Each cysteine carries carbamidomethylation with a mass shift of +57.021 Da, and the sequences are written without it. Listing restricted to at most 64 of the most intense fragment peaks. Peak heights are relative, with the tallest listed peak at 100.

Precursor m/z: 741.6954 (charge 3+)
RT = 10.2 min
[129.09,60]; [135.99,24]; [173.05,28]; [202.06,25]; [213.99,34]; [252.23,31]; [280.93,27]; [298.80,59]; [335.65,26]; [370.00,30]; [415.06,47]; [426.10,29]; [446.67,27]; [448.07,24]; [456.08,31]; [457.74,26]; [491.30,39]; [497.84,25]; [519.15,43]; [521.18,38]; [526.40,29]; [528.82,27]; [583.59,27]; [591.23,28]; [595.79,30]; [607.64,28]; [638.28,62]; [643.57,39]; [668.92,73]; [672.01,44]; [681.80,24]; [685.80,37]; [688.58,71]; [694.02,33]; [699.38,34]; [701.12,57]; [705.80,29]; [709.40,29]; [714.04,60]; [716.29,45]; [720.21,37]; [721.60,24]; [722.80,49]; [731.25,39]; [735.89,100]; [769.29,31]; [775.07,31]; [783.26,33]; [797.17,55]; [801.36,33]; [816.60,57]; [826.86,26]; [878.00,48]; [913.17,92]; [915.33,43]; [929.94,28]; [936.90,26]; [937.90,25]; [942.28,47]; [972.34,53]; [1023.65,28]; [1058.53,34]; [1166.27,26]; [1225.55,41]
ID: SNNHTDQPSGQQQLAENVKK - fairly high
Mass error: -1.4 ppm
Bond coverage: 7 of 19
Observed mass: 2222.064 Da
Residues the ladder does not order: S1-N2, N3-H4, T5-Q7, G10-Q11, L14-K20
Peak identities:
[129.09,60] = y1-H2O; [135.99,24] = ?; [173.05,28] = ?; [202.06,25] = b2; [213.99,34] = ?; [252.23,31] = ?; [280.93,27] = ?; [298.80,59] = ?; [335.65,26] = ?; [370.00,30] = ?; [415.06,47] = y11 3+; [426.10,29] = ?; [446.67,27] = ?; [448.07,24] = b8 2+; [456.08,31] = ?; [457.74,26] = ?; [491.30,39] = b9 2+; [497.84,25] = ?; [519.15,43] = ?; [521.18,38] = ?; [526.40,29] = ?; [528.82,27] = ?; [583.59,27] = b11 2+; [591.23,28] = y16 3+; [595.79,30] = ?; [607.64,28] = ?; [638.28,62] = ?; [643.57,39] = ?; [668.92,73] = ?; [672.01,44] = ?; [681.80,24] = ?; [685.80,37] = ?; [688.58,71] = ?; [694.02,33] = ?; [699.38,34] = ?; [701.12,57] = ?; [705.80,29] = ?; [709.40,29] = ?; [714.04,60] = y13 2+; [716.29,45] = ?; [720.21,37] = ?; [721.60,24] = ?; [722.80,49] = ?; [731.25,39] = ?; [735.89,100] = parent-H2O 3+; [769.29,31] = ?; [775.07,31] = ?; [783.26,33] = ?; [797.17,55] = b7; [801.36,33] = y7; [816.60,57] = ?; [826.86,26] = y15-NH3 2+ or y15-H2O 2+; [878.00,48] = ?; [913.17,92] = ?; [915.33,43] = ?; [929.94,28] = ?; [936.90,26] = ?; [937.90,25] = ?; [942.28,47] = ?; [972.34,53] = ?; [1023.65,28] = ?; [1058.53,34] = ?; [1166.27,26] = b11; [1225.55,41] = ?

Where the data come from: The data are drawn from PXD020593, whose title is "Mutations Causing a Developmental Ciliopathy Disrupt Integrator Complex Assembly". Species listed for the study: Drosophila melanogaster and Homo sapiens. Conditions of this sample: strain: S2. Enzymatic digestion was performed using trypsin. Mass spectrometer used: Orbitrap Fusion. Fragment masses are of low resolution, good to about 0.5 m/z.